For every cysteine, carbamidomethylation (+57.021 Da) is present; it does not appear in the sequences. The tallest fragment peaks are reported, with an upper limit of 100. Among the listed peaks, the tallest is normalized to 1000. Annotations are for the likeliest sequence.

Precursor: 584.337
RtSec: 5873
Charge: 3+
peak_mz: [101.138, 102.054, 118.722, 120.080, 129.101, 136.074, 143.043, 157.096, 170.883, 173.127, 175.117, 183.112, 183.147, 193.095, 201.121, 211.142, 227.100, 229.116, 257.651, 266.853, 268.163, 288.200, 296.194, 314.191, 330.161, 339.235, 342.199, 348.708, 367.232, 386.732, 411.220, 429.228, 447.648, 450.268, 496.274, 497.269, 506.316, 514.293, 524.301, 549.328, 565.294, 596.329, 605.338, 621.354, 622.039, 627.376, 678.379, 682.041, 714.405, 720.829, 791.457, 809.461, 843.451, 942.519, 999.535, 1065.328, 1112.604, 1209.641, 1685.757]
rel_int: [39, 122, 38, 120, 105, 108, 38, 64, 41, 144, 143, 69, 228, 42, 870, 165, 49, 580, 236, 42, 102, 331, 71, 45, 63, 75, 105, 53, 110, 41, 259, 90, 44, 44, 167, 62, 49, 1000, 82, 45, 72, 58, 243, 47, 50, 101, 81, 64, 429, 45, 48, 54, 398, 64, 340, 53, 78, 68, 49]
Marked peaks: y1 175.117 | y2 288.200 | y4 514.293 | y4 2+ 257.651 | y5 627.376 | y5 2+ 314.191 | y6 714.405 | y7 843.451 | y8 942.519 | y9 999.535 | y11 2+ 605.338 | b2 229.116 | b3 342.199 | b4 429.228 | b8 809.461 | y4-NH3 497.269 | y11-H2O 2+ 596.329 | b4-H2O 411.220 | b5-H2O 524.301 | b6-H2O 621.354 | b8-H2O 791.457 | a2 201.121 | internal GV-CO 129.101 | internal GV 157.096 | internal LP-CO 183.147 | internal LP 211.142 | internal PE 227.100 | internal PLG 268.163 | internal ESL 330.161 | internal PLGV 367.232 | internal PLGVE 496.274 | Imm-E 102.054
Assignment: DLLSLPLGVESLPELR 99%
Molecular formula: C79H135N19O25
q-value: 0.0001
Observed mass: 1749.989 Da

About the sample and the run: Material from Marchantia polymorpha was analysed. Recorded for this sample: run type: fraction series; material: thallus with rhizoids; pooled conditions: Tak-1, Tak-2, Mpfer-1, Mpmri-1; extract: strong cation exchange fractionation; fraction: SCX fraction 7. Digested with trypsin. Precursors were fragmented using HCD; instrument: Q Exactive Plus.